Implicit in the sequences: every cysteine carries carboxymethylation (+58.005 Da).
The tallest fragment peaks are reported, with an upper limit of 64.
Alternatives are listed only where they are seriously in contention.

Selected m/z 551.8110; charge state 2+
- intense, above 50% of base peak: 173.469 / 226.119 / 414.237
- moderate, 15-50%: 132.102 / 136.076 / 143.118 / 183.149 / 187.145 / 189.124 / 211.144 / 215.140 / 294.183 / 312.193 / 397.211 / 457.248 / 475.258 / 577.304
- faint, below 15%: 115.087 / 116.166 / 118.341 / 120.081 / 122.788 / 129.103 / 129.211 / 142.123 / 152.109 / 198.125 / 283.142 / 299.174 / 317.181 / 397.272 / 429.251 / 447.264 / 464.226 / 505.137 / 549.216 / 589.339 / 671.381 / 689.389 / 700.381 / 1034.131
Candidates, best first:
1) LTPITYPQGL, probability 0.99
Modified residues: none | Molecular formula: C52H83N11O15 | Calculated mass: 1101.6070 Da | Taxon: Homo sapiens | Precursor neutral mass: 1101.607 Da | Specificity: one end was not made by the enzyme | Order not shown by the fragments: L1-T2, I4-T5
Identified fragments: 132.10 is y1, 189.12 is y2, 317.18 is y3, 414.24 is y4, 577.30 is y5, 215.14 is b2, 312.19 is b3, 689.39 is b6, 299.17 is y3-H2O, 397.21 is y4-NH3, 294.18 is b3-H2O, 671.38 is b6-H2O, 187.15 is a2, 183.15 is internal PI-CO, 198.13 is internal PQ-CO, 211.14 is internal PI, 226.12 is internal PQ, 283.14 is internal PQG, 475.26 is internal PITY, 136.08 is immonium Y

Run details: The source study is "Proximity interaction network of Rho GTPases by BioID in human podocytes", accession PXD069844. This one is from Homo sapiens. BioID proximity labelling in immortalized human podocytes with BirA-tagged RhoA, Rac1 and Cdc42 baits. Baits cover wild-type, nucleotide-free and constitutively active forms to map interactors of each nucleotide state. Conditions of this sample: material: immortalized podocytes, streptavidin pulldown; treatment: BioID bait Rac1; genotype: wild type. Protein digestion was performed with trypsin. The peptides were measured on Orbitrap Fusion.